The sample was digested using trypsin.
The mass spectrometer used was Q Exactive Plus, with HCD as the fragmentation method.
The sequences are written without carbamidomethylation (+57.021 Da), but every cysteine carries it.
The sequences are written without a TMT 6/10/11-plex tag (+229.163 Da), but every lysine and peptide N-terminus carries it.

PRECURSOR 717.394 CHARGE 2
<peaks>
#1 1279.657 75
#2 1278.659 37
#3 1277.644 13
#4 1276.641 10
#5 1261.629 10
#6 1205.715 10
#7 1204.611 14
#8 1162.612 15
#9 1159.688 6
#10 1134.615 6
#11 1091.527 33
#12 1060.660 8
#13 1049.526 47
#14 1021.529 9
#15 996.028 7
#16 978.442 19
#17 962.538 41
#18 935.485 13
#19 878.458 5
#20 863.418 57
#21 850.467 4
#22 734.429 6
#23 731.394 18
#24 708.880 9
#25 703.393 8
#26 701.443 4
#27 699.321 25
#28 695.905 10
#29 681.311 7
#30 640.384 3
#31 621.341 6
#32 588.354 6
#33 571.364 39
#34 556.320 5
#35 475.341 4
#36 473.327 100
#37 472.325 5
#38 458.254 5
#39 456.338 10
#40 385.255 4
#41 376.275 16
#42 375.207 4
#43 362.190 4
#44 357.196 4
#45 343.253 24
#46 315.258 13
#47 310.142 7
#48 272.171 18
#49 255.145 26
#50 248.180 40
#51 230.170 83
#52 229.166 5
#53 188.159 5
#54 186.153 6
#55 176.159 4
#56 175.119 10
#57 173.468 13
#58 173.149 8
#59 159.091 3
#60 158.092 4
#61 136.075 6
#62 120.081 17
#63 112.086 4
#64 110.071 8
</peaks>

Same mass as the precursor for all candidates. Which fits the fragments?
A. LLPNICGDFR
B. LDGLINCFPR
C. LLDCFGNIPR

C (LLDCFGNIPR). Looking at matched b and y ions, we get 5 for A, 5 for B and 16 for C.

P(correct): 99%
Assignments:
intact tag	230.170
y7	863.418
b7	1049.526
b3	571.364
y9	1091.527
y2-NH3	255.145
b1	343.253
y8	978.442
b4	731.394
y2	272.171
Imm-F	120.081
b8	1162.612
a1	315.258
b6	935.485
b2	456.338
y1	175.119
a7	1021.529
precursor-NH3^2	708.880
y6	703.393
a8	1134.615
b5	878.458
y5	556.320
a5	850.467
y1-NH3	158.092
y3	385.255
Imm-R-NH3	112.086